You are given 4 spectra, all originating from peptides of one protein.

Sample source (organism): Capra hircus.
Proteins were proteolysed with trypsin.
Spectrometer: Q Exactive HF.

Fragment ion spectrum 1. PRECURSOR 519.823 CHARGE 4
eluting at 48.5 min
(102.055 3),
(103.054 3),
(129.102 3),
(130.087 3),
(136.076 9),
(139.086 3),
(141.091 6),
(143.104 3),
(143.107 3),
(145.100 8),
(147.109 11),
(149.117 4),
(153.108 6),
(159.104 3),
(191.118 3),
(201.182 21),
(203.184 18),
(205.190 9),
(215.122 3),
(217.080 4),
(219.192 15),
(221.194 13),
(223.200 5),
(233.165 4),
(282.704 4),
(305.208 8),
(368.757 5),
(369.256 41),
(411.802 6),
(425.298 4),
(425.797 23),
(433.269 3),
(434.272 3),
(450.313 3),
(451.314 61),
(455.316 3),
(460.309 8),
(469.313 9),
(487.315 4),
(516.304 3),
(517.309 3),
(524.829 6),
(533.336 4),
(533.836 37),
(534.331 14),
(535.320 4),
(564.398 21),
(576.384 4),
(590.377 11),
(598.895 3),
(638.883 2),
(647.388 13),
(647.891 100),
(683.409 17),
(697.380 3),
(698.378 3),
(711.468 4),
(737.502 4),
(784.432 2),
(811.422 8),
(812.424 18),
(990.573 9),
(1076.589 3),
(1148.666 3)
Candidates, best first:
  (itraq8)-K(itraq8)ISELDAFLK(itraq8) | 99%
Explained peaks:
451.314,y1
564.398,y2
282.704,y2^2
711.468,y3
737.502,b1
369.256,b1^2
425.797,b2^2
469.313,b3^2
533.836,b4^2
590.377,b5^2
647.891,b6^2
683.409,b7^2
460.309,b3-H2O^2
524.829,b4-H2O^2
638.883,b6-H2O^2
217.080,internal SE
102.055,imm. E
305.208,intact tag

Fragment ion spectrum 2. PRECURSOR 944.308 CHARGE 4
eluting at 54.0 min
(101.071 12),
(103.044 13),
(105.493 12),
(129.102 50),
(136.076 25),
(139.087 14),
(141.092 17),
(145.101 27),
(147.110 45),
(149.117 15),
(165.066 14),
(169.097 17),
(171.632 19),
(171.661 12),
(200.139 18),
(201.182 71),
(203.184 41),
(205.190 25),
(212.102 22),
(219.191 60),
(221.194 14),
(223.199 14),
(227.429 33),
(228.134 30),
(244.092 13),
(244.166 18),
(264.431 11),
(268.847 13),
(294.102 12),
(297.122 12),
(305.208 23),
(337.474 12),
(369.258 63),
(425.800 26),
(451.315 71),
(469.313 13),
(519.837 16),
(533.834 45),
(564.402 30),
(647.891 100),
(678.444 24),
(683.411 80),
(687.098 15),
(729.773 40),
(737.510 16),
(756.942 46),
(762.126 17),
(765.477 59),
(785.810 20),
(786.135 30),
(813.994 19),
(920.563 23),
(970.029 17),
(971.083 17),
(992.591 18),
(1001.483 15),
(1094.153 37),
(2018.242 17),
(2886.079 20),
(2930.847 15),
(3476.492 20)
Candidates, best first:
  (itraq8)-K(itraq8)ISELDAFLK(itraq8)EPALNEANLSNLK(itraq8) | 99%
Explained peaks:
451.315,y1
564.402,y2
678.444,y3
765.477,y4
992.591,y6
737.510,b1
369.258,b1^2
425.800,b2^2
469.313,b3^2
533.834,b4^2
647.891,b6^2
683.411,b7^2
756.942,b8^2
1094.153,b11^2
729.773,b11^3
762.126,b12^3
785.810,b13^3
169.097,internal PA
200.139,internal LN-CO
228.134,internal LN
244.092,internal NE
305.208,intact tag

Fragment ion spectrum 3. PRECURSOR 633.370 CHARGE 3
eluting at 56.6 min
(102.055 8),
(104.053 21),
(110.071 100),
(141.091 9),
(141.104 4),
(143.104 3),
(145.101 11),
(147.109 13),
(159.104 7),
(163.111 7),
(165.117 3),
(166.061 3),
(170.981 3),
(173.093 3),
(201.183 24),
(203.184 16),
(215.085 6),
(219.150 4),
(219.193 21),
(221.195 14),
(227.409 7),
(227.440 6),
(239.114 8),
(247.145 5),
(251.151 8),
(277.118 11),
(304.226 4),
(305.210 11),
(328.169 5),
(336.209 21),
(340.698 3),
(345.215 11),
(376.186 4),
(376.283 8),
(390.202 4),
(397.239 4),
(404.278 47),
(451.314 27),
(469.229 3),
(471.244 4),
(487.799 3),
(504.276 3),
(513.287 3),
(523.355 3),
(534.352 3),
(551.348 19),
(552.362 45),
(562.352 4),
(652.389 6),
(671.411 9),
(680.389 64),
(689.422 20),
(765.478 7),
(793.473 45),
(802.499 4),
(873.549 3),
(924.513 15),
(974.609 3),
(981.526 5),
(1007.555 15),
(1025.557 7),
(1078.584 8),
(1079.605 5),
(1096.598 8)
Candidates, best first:
  (itraq8)-VFELMTALHTK(itraq8) | 99%
Explained peaks:
451.314,y1
552.362,y2
689.422,y3
345.215,y3^2
802.499,y4
873.549,y5
487.799,y6^2
404.278,b1
551.348,b2
680.389,b3
793.473,b4
924.513,b5
1025.557,b6
1096.598,b7
534.352,y2-H2O
671.411,y3-H2O
336.209,y3-H2O^2
1007.555,b6-H2O
1078.584,b7-H2O
376.283,a1
523.355,a2
652.389,a3
765.478,a4
173.093,internal TA
239.114,internal HT
251.151,internal LH
277.118,internal FE
390.202,internal FEL
102.055,imm. E
104.053,imm. M
110.071,imm. H
305.210,intact tag

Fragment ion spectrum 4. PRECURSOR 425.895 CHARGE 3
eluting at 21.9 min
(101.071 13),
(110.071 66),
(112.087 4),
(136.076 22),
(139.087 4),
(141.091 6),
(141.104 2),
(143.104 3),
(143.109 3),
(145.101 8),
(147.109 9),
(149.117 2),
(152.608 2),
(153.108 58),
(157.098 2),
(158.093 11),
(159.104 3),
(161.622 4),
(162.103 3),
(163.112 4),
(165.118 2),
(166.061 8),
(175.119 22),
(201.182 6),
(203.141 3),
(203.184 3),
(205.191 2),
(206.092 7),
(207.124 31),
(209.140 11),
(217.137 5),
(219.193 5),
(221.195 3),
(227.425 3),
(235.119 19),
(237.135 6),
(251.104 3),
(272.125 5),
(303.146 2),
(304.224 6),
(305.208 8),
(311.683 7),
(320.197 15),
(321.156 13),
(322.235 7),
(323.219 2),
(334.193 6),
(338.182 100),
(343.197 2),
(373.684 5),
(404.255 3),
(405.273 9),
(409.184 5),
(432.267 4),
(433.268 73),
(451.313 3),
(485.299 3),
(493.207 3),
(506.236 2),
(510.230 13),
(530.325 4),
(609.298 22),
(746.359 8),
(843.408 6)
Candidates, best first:
  (itraq8)-QPHVGDYR | 99%
Explained peaks:
175.119,y1
338.182,y2
510.230,y4
609.298,y5
746.359,y6
373.684,y6^2
843.408,y7
433.268,b1
530.325,b2
334.193,b3^2
158.093,y1-NH3
321.156,y2-NH3
493.207,y4-NH3
405.273,a1
157.098,internal VG
207.124,internal PH-CO
209.140,internal HV-CO
235.119,internal PH
237.135,internal HV
272.125,internal VGD
409.184,internal HVGD
506.236,internal PHVGD
101.071,imm. Q
110.071,imm. H
112.087,imm. R-NH3
136.076,imm. Y

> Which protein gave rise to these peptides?
Proteasome activator complex subunit 1 (PSME1, A0A8C2NZC2).

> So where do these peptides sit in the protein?
KISELDAFLK (36-45), KISELDAFLKEPALNEANLSNLK (36-58), VFELMTALHTK (156-166), QPHVGDYR (191-198).

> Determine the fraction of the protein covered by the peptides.
Out of 249 residues, 42; that is 17%.